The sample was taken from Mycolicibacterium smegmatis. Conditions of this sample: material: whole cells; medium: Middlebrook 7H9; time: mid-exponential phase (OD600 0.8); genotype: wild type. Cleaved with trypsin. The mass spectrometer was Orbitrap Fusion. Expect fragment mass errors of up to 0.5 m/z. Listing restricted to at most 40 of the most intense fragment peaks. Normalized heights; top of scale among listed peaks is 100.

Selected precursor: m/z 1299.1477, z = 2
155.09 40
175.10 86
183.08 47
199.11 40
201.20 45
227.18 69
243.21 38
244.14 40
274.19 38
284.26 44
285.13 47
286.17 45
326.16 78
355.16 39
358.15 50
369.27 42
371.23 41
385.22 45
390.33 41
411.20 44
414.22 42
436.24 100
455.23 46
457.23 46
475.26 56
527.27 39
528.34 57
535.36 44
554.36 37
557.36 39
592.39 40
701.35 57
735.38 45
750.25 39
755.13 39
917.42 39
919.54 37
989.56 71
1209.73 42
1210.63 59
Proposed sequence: ILDDDEFLEVQAGYAGNIVVGFGR [0.90]
Mods: none | Molecular formula: C117H177N29O38 | Theoretical neutral mass: 2596.2809 Da | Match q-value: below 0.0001 | Measured neutral mass: 2596.281 Da | Order not fixed by the main ion series: D5-E6, F7-A12, G13-Y14, A15-V19, G21-G23
Labelled peaks: y_1 = 175.10, y_4 = 436.24, y_5 = 535.36, y_10 = 989.56, y_12 = 1209.73, b_2 = 227.18, b_4 = 457.23, b_6 = 701.35, a_2 = 199.11